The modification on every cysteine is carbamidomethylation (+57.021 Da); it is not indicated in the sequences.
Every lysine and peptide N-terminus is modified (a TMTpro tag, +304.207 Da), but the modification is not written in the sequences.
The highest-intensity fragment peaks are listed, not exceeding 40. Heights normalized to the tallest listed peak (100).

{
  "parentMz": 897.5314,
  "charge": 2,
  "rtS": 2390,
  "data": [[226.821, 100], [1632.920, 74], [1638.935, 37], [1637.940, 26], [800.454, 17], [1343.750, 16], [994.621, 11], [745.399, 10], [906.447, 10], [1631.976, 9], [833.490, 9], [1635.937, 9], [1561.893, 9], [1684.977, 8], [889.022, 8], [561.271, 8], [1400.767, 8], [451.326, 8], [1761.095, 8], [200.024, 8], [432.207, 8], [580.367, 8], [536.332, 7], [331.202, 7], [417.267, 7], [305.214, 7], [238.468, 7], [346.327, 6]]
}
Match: QKEGYEK
Match confidence: high
Other candidates: none close
Molecular formula: C62[13C]21H135N13[15N]6O23
Mass error: -1.2 ppm
Matched intensity: 15%
Bond coverage: 3 of 6
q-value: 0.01
Organism: Bdellovibrio bacteriovorus
Precursor neutral mass: 1793.048 Da
Residues the ladder does not order: Q1-E3, G4-Y5
What each peak is: 800.454 is y4, 1343.750 is b6, 994.621 is b3, 889.022 is precursor-NH3^2, 451.326 is y1, 580.367 is y2

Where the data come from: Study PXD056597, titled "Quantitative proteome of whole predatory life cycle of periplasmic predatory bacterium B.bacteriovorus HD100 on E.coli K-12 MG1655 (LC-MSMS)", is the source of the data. Species of origin: Bdellovibrio bacteriovorus HD100. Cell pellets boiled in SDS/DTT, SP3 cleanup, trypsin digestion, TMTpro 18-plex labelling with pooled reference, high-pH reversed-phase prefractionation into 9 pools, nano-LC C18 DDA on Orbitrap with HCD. Sample conditions: strain: HD100 and K-12 MG1655; material: cell pellet; genotype: wild type; medium: Ca/HEPES buffer. The peptides come from proteins digested with trypsin. Spectra were acquired on Orbitrap Fusion Lumos.